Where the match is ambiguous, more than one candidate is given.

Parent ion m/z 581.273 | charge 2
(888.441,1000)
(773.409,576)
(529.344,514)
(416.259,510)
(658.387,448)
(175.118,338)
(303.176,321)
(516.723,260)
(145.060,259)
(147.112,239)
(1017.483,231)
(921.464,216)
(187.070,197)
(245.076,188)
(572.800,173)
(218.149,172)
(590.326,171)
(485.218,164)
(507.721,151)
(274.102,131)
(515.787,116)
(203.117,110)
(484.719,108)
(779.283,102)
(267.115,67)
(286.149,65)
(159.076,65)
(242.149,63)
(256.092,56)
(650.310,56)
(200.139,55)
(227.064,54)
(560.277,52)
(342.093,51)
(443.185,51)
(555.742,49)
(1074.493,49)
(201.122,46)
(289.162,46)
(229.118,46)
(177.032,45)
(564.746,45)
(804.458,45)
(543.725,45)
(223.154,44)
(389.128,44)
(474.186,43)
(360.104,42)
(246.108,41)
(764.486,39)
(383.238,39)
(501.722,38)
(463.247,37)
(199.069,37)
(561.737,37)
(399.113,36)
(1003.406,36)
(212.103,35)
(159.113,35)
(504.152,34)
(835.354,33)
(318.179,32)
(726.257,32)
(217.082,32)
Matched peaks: {"175.118": "y1", "303.176": "y2", "416.259": "y3", "529.344": "y4", "658.387": "y5", "773.409": "y6", "888.441": "y7", "1017.483": "y8", "1074.493": "y9", "145.060": "b2", "274.102": "b3", "389.128": "b4", "504.152": "b5", "286.149": "y2-NH3", "256.092": "b3-H2O", "246.108": "a3", "159.076": "GE-CO internal", "187.070": "GE internal", "217.082": "ED-CO internal", "227.064": "ED-H2O internal", "242.149": "LQ internal", "245.076": "ED internal", "342.093": "EDD-H2O internal", "360.104": "EDD internal"}
Rank 1: SGEDDELLQR
Match probability: 0.99
Modifications: none; Formula: C46H76N14O21; Share of listed intensity explained: 63%; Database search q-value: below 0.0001; Protein: Protein unc-45 homolog A (UNC45A, Q9H3U1); Species: Homo sapiens; Cleavage: one end was not made by the enzyme; Residues whose order the peaks leave open: none

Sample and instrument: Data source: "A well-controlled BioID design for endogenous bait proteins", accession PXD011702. Sample from Homo sapiens. Conditions of this sample: strain: HCT116; material: cells; treatment: doxorubicin and biotin; dose: doxorubicin 1 µM; biotin 50 µM; time: 24 h; medium: McCoy's 5A with dialyzed FBS; extract: streptavidin enrichment of biotinylated proteins. Digest: trypsin. Instrument = Q Exactive. These are deconvoluted peaks, so an ion of higher charge, the precursor included, can appear at its 1+ m/z.